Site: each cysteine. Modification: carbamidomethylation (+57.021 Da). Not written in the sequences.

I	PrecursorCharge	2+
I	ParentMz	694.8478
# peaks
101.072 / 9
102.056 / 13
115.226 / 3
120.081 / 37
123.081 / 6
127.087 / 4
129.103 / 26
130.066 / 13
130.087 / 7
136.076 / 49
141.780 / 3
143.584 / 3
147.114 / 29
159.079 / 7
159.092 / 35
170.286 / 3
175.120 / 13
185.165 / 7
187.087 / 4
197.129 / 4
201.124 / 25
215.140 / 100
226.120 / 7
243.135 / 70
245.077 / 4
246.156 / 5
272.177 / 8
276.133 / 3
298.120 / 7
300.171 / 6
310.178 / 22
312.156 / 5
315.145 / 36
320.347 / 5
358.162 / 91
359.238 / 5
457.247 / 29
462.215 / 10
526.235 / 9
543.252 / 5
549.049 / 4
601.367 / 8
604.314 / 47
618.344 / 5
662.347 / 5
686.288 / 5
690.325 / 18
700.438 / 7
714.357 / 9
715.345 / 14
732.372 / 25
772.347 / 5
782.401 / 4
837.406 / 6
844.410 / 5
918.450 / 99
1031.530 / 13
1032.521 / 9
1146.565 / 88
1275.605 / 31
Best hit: IEDIWQFFYK [0.99]
Chemical formula: C70H93N13O17
Precursor error: -0.1 ppm
Explained intensity: 79%
Measured neutral mass: 1387.681 Da
Identified fragments: 101.072 imm(Q); 102.056 imm(E); 120.081 imm(F); 129.103 y1-18; 130.087 y1-17; 136.076 imm(Y); 147.114 y1; 159.092 imm(W); 215.140 a2; 243.135 b2; 245.077 int. ED; 272.177 int. IW-28; 276.133 int. QF; 300.171 int. IW; 310.178 y2; 315.145 int. WQ; 358.162 b3; 457.247 y3; 462.215 int. WQF; 604.314 y4; 715.345 y5-17; 732.372 y5; 918.450 y6; 1031.530 y7; 1146.565 y8; 1275.605 y9

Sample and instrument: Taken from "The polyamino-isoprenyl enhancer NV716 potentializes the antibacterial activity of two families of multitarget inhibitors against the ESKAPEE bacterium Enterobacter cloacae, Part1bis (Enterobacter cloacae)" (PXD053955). Taxon: Enterobacter cloacae. Recorded for this sample: strain: ATCC 23355; material: cell lysate; extract: streptavidin enrichment of click-labelled proteins. Cleavage enzyme: trypsin. For these measurements the instrument was Q Exactive Plus. These are deconvoluted peaks, so an ion of higher charge, the precursor included, can appear at its 1+ m/z.